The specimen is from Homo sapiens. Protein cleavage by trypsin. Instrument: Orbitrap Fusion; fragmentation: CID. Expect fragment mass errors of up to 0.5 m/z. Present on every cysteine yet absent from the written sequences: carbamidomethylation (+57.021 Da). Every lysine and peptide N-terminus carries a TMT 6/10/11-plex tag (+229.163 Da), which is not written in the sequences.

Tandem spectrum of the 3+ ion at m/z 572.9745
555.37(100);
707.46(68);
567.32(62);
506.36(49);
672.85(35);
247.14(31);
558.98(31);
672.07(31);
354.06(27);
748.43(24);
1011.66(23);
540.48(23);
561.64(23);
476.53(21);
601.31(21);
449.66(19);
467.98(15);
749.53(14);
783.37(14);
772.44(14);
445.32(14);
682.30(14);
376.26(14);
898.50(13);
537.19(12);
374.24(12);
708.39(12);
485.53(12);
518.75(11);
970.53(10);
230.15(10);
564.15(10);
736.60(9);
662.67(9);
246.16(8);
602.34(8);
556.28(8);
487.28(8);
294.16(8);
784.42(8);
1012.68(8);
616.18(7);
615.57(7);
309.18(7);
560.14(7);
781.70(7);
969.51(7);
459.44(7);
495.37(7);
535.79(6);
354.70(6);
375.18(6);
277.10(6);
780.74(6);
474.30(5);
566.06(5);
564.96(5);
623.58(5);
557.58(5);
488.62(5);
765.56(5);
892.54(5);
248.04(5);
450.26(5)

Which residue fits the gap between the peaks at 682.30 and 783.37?
The distance between the peaks is 101.07, which fits the residue mass of threonine (T), 101.05.

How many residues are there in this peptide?
The peptide has 12 residues.

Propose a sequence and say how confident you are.
1. AFAYTWFNLQAR (confidence 99%)

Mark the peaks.
567.32 [precursor-H2O+++] | 672.85 [b9++] | 558.98 [b7++] | 748.43 [y6+] | 601.31 [y5+] | 467.98 [y7++] | 749.53 [y6+ isotope] | 783.37 [b5+] | 682.30 [b4+] | 374.24 [y3+] | 485.53 [b6++] | 518.75 [y8++] | 736.60 [b10++] | 246.16 [y2+] | 602.34 [y5+ isotope] | 487.28 [y4+] | 784.42 [b5+ isotope] | 969.51 [b6+]

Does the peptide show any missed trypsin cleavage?
Missed cleavages: none.